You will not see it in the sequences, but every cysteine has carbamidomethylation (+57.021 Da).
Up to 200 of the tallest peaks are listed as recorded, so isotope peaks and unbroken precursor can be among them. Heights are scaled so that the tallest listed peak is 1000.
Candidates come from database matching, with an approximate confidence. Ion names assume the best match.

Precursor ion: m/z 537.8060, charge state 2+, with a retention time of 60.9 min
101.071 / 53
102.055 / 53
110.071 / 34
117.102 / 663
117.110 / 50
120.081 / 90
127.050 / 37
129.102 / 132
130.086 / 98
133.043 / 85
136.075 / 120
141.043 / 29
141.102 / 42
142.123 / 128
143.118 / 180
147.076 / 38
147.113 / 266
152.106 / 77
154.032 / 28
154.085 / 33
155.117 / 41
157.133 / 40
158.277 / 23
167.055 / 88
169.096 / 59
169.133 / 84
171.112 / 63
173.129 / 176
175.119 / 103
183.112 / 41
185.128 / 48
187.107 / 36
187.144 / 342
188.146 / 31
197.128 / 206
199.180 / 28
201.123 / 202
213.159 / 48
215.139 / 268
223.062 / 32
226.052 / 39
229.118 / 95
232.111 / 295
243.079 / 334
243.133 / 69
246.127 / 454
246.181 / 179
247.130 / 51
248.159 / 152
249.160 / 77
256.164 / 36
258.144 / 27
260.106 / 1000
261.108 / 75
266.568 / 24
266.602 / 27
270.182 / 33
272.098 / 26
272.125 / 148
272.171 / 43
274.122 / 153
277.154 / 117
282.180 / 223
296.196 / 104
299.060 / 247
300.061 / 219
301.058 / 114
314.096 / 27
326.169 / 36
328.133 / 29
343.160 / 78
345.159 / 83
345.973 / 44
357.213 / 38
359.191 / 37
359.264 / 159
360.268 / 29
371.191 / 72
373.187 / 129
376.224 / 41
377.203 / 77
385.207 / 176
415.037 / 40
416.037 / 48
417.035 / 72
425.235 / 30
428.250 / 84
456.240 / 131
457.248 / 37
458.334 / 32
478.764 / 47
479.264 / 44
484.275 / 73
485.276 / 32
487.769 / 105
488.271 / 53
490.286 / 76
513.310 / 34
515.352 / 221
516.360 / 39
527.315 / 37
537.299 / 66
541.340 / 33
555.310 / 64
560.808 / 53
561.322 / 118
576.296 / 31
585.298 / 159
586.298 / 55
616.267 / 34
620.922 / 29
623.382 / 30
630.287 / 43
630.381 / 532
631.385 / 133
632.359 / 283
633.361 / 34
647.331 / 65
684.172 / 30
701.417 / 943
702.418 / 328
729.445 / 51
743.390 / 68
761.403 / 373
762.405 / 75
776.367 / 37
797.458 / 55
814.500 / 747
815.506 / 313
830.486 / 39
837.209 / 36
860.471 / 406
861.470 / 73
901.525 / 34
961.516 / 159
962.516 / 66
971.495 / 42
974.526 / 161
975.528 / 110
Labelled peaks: y1 +K = 147.11; y2 +T = 248.16; y3 +E = 377.20; y4 +L = 490.29; y5 +A = 561.32; y6 +A = 632.36; y7 +E = 761.40; y8 +V = 860.47; y9 +T = 961.52; b2 +LT = 215.14; y1-H2O = 129.10; y1-NH3 = 130.09; y3-H2O = 359.19; y7-H2O = 743.39; b2-H2O = 197.13; b3-H2O = 296.20; b4-H2O = 425.24; a2 = 187.14; internal AAL = 256.16; internal EAA = 272.13; internal VEAA = 371.19; internal EAAL = 385.21; imm E = 102.06; a2 iso1 = 188.15; y6 iso1 = 633.36; y7 iso1 = 762.41; y8 iso1 = 861.47; y9 iso1 = 962.52
Top candidate: LTVEAALETK (confidence 99%)
Calculated monoisotopic mass: 1073.5968 Da | Precursor mass error: +0.6 ppm | Share of listed intensity explained: 24% | Protein: Rubisco LSMT substrate-binding domain-containing protein (AXG93_4876s1110, A0A176WC59) | Observed mass: 1073.597 Da | Order not shown by the fragments: none

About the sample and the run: Material from Marchantia polymorpha was analysed. Conditions of this sample: run type: fraction series; material: thallus with rhizoids; pooled conditions: Tak-1, Tak-2, Mpfer-1, Mpmri-1; extract: strong cation exchange fractionation; fraction: SCX fraction 5. The proteins underwent trypsin digestion. Fragmentation was carried out by HCD, with Q Exactive Plus as the instrument.